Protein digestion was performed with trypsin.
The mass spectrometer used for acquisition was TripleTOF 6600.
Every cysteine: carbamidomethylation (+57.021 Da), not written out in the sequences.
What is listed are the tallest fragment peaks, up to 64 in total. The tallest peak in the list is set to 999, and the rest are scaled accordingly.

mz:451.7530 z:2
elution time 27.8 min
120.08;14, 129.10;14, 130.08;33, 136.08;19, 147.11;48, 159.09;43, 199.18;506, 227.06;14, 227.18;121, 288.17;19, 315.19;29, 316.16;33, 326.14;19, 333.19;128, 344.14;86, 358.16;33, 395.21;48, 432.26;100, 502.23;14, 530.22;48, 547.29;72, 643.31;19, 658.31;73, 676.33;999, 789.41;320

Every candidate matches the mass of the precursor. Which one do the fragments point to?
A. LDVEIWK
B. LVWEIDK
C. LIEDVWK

C fits best. For the b and y ions, the match counts are 4 for A, 3 for B and 8 for C.

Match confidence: 0.99
What each peak is:
129.10  y1-H2O
130.08  y1-NH3
147.11  y1
159.09  immonium W
199.18  a2
227.18  b2
326.14  int EDV-H2O
333.19  y2
344.14  int EDV
358.16  int IED
395.21  y6^2+
432.26  y3
530.22  int EDVW
547.29  y4
658.31  y5-H2O
676.33  y5
789.41  y6